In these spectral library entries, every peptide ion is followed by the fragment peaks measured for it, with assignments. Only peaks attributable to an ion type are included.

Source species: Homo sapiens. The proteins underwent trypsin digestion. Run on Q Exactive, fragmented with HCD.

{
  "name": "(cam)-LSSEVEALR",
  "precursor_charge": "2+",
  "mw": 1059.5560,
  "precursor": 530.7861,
  "mz_values": [102.055, 143.118, 157.134, 158.093, 171.113, 175.119, 185.129, 201.087, 201.124, 217.082, 229.118, 230.150, 240.136, 258.145, 359.240, 488.284, 587.354, 716.397, 803.426, 872.453, 890.458],
  "intensity_values": [36, 999, 49, 35, 18, 104, 132, 17, 23, 24, 18, 67, 30, 60, 45, 46, 62, 42, 210, 22, 239],
  "annotation": ["E immonium", "a1", "AL-CO internal", "y1-NH3", "b1", "y1", "AL internal", "EA internal", "EV-CO internal", "SE internal", "EV internal", "a2", "b2-H2O", "b2", "y3", "y4", "y5", "y6", "y7", "y8-H2O", "y8"]
}
Probability: 85%

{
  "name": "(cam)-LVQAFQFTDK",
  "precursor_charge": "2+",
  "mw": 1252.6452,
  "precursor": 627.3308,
  "mz_values": [101.071, 120.081, 129.102, 130.086, 143.118, 147.113, 200.103, 228.134, 242.186, 262.140, 270.181, 276.134, 347.171, 363.188, 398.240, 469.278, 475.233, 483.738, 510.256, 620.305, 621.289, 638.315, 785.384, 856.420, 966.469, 967.456, 984.479, 1083.547],
  "intensity_values": [39, 73, 26, 13, 999, 30, 20, 17, 687, 36, 118, 50, 50, 55, 28, 14, 16, 20, 73, 12, 23, 36, 67, 100, 39, 137, 172, 58],
  "annotation": ["Q immonium", "F immonium", "y1-H2O", "y1-NH3", "a1", "y1", "QA internal", "VQ internal", "a2", "y2", "b2", "FQ internal", "QAF internal", "y3", "b3", "b4", "QAFQ internal", "y8-H2O^2+", "y4", "y5-H2O", "y5-NH3", "y5", "y6", "y7", "y8-H2O", "y8-NH3", "y8", "y9"]
}
Probability: 85%

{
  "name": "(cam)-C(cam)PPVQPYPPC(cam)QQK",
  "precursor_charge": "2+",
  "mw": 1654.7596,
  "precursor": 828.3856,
  "mz_values": [101.071, 129.102, 130.086, 136.076, 147.113, 190.065, 287.117, 294.181, 315.112, 325.186, 389.185, 422.240, 511.236, 639.288, 719.859, 757.367, 819.878, 1128.519, 1341.663],
  "intensity_values": [188, 264, 90, 148, 146, 486, 492, 163, 270, 192, 129, 290, 251, 139, 245, 999, 123, 189, 271],
  "annotation": ["Q immonium", "y1-H2O", "y1-NH3", "Y immonium", "y1", "a1", "a2", "PPV internal", "b2", "PVQ internal", "QPY internal", "PPVQ internal", "b4", "b5", "y12^2+", "y6", "prec-NH3^2+", "y9-NH3", "y11"]
}
Probability: 90%